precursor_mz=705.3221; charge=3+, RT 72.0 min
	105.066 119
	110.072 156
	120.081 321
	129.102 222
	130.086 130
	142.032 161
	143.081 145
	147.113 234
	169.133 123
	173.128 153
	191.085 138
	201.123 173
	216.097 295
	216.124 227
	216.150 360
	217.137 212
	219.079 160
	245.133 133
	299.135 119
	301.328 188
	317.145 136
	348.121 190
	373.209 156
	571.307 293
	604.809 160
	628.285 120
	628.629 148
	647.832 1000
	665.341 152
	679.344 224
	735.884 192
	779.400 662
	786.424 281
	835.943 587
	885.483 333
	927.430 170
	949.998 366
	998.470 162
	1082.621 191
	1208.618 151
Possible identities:
* SSGPGDFEEPIAFDGSRMSK, probability 0.90
Mods: none
Formula: C90H136N24O33S
Monoisotopic mass: 2112.9422 Da
Precursor error: +1.1 ppm
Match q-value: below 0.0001
Organism: Mus musculus
Order taken from the database: S1-E9, P10-I11, F13-D14, G15-S19
Fragment matches: 120.081 = immonium F | 147.113 = y1 | 129.102 = y1-H2O | 927.430 = y8 | 998.470 = y9 | 604.809 = y11^2 | 665.341 = y6 | 1208.618 = y11 | 130.086 = y1-NH3

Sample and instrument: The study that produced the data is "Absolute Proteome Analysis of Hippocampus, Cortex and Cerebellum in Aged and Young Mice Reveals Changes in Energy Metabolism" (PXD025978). In terms of species, the sample is from Mus musculus. Recorded for this sample: strain: C57BL/10J; extract: SDS lysate, MED FASP LysC and trypsin digest. Protein digestion was performed with trypsin. Instrument: Q Exactive HF (fragmentation by HCD).